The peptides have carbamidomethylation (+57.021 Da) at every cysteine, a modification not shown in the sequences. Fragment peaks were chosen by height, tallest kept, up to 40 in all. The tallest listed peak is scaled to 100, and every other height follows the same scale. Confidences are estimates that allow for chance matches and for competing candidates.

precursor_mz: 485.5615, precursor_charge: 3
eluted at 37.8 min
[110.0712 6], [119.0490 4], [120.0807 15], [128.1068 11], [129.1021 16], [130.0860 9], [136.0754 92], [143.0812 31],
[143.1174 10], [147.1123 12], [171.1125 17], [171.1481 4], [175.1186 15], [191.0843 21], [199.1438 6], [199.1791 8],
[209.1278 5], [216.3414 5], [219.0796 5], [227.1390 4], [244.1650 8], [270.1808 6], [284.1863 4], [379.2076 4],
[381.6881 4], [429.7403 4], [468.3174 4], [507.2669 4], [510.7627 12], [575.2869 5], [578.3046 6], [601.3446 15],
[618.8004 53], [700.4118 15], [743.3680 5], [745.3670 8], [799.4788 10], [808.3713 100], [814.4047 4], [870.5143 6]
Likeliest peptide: SMSELRDQEFGR
Reliability: 90%
Alternative assignments: -
PTMs: none
Chemical formula: C59H95N19O22S
Monoisotopic mass: 1453.6620 Da
Precursor error: +0.5 ppm
Share of listed intensity explained: 23%
Backbone bonds with an ion: 5 of 11
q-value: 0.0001
Protein: Molybdenum cofactor sulfurase (Mocos, Q14CH1)
Order not fixed by the main ion series: S1-M2, L5-E9, F10-G11
Ion assignments:
175.1186	y1
379.2076	y3
510.7627	y8^2
575.2869	y9^2
618.8004	y10^2
219.0796	b2
191.0843	a2
120.0807	imm. F
Further peaks fit a co-eluting peptide: VAVVNQIAR (2+, m/z 485.30): b2 171.1125, b3 270.1808, y5 601.3446, y6 700.4118, y7 799.4788, y8 870.5143

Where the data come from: The sample was sourced from Mus musculus. The study asks whether glycolipid- and galectin-driven (GL-Lect) endocytosis operates in mouse intestinal enterocytes. Galectins in jejunum enterocyte lysates were enriched with lactose beads and identified by MS. His-tagged galectin-3 bound to jejunum (versus PBS alone) was pulled down with Ni-NTA to identify its binding partners. Recorded for this sample: strain: C57BL/6; material: jejunum enterocytes. Proteolysis: trypsin. For these spectra the fragmentation method was HCD.